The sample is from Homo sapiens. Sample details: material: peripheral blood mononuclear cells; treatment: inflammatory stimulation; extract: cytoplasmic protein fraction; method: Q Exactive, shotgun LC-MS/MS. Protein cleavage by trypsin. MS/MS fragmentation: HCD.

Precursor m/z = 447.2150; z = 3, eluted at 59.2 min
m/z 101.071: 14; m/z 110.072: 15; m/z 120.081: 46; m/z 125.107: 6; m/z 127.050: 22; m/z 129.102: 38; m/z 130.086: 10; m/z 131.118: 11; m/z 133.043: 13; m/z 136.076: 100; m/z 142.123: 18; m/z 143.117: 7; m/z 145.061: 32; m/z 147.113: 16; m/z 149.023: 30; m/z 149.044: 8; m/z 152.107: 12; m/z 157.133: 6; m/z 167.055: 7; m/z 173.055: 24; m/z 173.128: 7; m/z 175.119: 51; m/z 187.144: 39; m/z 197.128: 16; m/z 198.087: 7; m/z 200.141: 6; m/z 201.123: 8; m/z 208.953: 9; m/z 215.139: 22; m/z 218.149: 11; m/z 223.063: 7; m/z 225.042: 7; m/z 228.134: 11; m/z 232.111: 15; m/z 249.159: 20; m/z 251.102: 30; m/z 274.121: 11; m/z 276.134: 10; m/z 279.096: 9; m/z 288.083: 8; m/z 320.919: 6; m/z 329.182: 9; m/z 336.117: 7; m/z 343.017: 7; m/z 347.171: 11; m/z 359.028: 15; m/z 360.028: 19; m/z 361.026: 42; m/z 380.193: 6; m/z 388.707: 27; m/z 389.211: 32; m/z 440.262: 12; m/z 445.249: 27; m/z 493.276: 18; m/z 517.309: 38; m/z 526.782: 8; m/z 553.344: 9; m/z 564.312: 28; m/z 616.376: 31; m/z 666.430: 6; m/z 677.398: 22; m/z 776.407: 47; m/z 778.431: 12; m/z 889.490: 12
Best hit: N(+0.98)GDYLC(+57.02)VKVDR
Estimated confidence: confident
Modified residues: deamidation on N1 and carbamidomethylation on C6
Theoretical neutral mass: 1338.6238 Da
Precursor error: -0.5 ppm
Share of listed intensity explained: 39%
Source protein: Eukaryotic translation initiation factor 3 subunit B (EIF3B, P55884)
Protein positions: 522-532
Fragment matches: imm C(cam) = 133.043, imm Y = 136.076, a2 = 145.061, b2 = 173.055, y1 = 175.119, b3 = 288.083, int(GDY) = 336.117, y6-NH3 2+ = 380.193, y6 2+ = 388.707, y3 = 389.211, y7 2+ = 445.249, y4 = 517.309, y8 2+ = 526.782, y5 = 616.376, y6 = 776.407, y7 = 889.490